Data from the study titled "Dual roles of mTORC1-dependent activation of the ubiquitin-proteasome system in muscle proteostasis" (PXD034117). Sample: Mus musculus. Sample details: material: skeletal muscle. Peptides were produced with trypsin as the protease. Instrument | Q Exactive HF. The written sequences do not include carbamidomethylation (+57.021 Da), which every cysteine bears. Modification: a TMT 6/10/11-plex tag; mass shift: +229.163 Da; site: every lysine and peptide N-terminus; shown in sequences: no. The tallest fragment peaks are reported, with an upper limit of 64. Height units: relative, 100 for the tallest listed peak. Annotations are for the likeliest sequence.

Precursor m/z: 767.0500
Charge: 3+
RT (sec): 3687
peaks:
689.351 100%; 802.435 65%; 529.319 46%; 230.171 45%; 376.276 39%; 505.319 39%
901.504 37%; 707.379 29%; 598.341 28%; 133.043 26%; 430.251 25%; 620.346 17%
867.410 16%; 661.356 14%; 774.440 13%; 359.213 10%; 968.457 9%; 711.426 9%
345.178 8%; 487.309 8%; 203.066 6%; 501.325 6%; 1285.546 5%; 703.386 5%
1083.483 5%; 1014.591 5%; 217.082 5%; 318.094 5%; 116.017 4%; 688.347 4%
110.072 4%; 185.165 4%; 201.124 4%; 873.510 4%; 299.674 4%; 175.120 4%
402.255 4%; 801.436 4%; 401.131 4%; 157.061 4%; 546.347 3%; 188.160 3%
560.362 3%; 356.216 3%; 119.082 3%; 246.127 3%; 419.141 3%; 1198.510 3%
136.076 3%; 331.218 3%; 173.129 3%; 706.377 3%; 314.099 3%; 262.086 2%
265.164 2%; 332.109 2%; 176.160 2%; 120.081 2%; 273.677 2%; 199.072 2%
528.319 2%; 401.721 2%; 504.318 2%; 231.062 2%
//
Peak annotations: 133.043 -> immonium C(cam), 173.129 -> int. LS-CO, 199.072 -> int. DT-H2O, 201.124 -> int. LS, 203.066 -> int. SD, 217.082 -> int. DT, 230.171 -> intact tag, 231.062 -> int. DD, 262.086 -> int. TC, 314.099 -> int. DDT-H2O, 318.094 -> int. SDD, 331.218 -> a1, 332.109 -> int. DDT, 359.213 -> b1, 376.276 -> y1, 402.255 -> a2, 419.141 -> int. SDDT, 430.251 -> b2, 487.309 -> y2-H2O, 501.325 -> a3, 505.319 -> y2, 529.319 -> b3, 620.346 -> y3, 661.356 -> a4, 689.351 -> b4, 707.379 -> y4, 774.440 -> a5, 802.435 -> b5, 867.410 -> y5, 873.510 -> a6, 901.504 -> b6, 968.457 -> y6, 1014.591 -> b7, 1083.483 -> y7, 1198.510 -> y8, 1285.546 -> y9
Putative peptide: EAVCIVLSDDTCSDEK [99%]
Mods: only the fixed ones
Calculated mass: 2298.1125 Da
Error: +6.8 ppm
Share of listed intensity explained: 83%
Bonds covered: 15 of 15
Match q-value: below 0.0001
Protein match: Transitional endoplasmic reticulum ATPase (Vcp, Q01853)
Species: Mus musculus